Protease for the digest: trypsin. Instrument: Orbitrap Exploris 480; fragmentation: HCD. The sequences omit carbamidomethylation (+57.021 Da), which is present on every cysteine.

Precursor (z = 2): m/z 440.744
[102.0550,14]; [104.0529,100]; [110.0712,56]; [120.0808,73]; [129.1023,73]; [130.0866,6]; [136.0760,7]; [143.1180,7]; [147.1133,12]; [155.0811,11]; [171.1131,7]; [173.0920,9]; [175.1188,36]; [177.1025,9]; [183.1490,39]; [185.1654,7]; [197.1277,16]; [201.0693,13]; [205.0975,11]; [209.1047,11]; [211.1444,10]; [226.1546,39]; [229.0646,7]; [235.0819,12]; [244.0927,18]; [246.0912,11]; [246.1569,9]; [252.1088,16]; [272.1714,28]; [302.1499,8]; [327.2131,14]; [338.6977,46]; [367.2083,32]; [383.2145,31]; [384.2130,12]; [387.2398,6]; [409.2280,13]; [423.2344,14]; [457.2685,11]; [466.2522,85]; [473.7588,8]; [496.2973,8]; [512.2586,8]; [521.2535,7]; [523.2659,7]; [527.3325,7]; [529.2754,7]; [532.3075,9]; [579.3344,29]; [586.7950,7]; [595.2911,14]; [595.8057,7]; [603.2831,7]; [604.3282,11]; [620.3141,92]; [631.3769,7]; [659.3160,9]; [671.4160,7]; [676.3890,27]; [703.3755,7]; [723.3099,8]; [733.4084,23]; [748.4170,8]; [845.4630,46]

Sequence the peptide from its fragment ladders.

The 2+ precursor ion, m/z 440.744, has neutral mass 879.473 Da.

With water plus a proton (19.018) as the starting point, the y ladder from the C-terminus reads:
y1 175.1188: +156.1010 = R
y2 272.1714: +97.0526 = P
y3 409.2280: +137.0566 = H
y4 466.2522: +57.0242 = G
y5 579.3344: +113.0822 = L/I
y6 676.3890: +97.0546 = P
y7 733.4084: +57.0194 = G
From the last y ion to the whole peptide (MH+): 147.07 = F

In the b series, reading runs from the N-terminus and begins at a proton (1.007):
b2 205.0975: +204.0902 = a mass that would fit F + G
b3 302.1499: +97.0524 = P

FGPIGHPR matches; calculated mass 879.472 Da. Note that the steps do not separate L from I.

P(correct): 99%
Identified fragments:
  110.0712 immonium H
  120.0808 immonium F
  175.1188 y1
  177.1025 a2
  205.0975 b2
  272.1714 y2
  302.1499 b3
  338.6977 y6²⁺
  367.2083 y7²⁺
  409.2280 y3
  466.2522 y4
  579.3344 y5
  676.3890 y6
  733.4084 y7